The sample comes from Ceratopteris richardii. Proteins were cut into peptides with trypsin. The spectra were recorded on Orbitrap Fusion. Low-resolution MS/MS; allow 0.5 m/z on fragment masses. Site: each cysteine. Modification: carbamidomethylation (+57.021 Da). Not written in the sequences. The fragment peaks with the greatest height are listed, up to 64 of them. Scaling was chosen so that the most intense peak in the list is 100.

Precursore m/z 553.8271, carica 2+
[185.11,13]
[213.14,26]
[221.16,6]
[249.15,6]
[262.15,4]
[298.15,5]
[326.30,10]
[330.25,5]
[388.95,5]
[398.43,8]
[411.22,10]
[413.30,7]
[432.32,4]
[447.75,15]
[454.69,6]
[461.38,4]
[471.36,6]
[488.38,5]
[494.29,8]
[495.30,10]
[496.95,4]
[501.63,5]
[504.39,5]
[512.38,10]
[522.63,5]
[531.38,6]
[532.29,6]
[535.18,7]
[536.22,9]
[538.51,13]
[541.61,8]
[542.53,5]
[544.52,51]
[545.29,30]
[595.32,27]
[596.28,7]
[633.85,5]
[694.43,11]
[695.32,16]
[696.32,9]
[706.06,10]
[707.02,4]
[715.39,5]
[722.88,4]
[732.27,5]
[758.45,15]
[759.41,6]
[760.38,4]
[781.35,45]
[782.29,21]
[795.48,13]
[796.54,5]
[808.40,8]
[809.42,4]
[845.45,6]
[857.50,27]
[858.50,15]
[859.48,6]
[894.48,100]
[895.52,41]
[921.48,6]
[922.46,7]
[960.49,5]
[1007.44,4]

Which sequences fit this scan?
VLLSVYDGLK - 0.99

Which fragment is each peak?
185.11 is a2; 213.14 is b2; 326.30 is b3; 413.30 is b4; 432.32 is y4; 447.75 is y8++; 494.29 is b5-H2O; 495.30 is y9-H2O++ or b5-NH3; 504.39 is y9++; 512.38 is b5; 544.52 is p-H2O++; 595.32 is y5; 596.28 is y5 isotope; 694.43 is y6; 781.35 is y7; 782.29 is y7 isotope; 894.48 is y8; 895.52 is y8 isotope; 960.49 is b9

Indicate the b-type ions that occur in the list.
b2, b3, b4, b5 and b9.

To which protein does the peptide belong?
formate--tetrahydrofolate ligase (KP509_34G019000, A0A8T2QIR7), residues 54 to 63.

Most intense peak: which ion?
Peak m/z 894.48 -> y8: the last 8 residues (LSVYDGLK), charge 1+.